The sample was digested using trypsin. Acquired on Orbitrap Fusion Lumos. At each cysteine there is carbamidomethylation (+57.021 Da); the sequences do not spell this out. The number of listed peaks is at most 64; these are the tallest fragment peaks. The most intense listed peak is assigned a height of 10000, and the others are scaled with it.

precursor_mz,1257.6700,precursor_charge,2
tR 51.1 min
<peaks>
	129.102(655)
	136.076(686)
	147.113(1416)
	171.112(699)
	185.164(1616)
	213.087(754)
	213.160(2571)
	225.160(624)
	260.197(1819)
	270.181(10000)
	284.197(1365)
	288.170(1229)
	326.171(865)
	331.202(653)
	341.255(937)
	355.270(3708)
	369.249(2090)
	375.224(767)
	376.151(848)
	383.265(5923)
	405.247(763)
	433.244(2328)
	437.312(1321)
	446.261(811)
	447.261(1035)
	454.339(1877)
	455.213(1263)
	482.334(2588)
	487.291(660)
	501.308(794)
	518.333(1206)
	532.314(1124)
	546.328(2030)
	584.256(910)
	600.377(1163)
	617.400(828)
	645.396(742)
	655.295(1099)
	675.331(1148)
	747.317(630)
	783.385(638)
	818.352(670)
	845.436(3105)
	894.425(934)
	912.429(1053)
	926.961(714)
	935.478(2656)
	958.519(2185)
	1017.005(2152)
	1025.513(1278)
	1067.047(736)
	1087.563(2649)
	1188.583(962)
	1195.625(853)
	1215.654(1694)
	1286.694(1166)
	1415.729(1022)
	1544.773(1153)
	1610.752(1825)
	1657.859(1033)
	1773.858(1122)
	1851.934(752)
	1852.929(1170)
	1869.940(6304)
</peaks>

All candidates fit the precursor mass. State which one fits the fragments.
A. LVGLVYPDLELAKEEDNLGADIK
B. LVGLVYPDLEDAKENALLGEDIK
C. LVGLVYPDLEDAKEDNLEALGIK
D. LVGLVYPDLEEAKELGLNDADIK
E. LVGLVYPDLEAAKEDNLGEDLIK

Candidate D.

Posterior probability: 99%
Annotation: y1 (147.113), y2 (260.197), y3 (375.224), y4 (446.261), y6 (675.331), y8 (845.436), y9 (958.519), y10 (1087.563), y11 (1215.654), y12 (1286.694), y13 (1415.729), y14 (1544.773), y15 (1657.859), y17 (1869.940), y17²⁺ (935.478), y18²⁺ (1017.005), b2 (213.160), b3 (270.181), b4 (383.265), b5 (482.334), b6 (645.396), y1-H2O (129.102), y17-H2O (1851.934), y17-NH3 (1852.929), y17-NH3²⁺ (926.961), a2 (185.164), a4 (355.270), a5 (454.339), a6 (617.400), GL internal (171.112), PD internal (213.087), LGL internal (284.197), PDL internal (326.171), VGLV internal (369.249), YPD internal (376.151), GLVY internal (433.244), PDLE internal (455.213), PDLEE internal (584.256), PDLEEA internal (655.295), imm Y (136.076)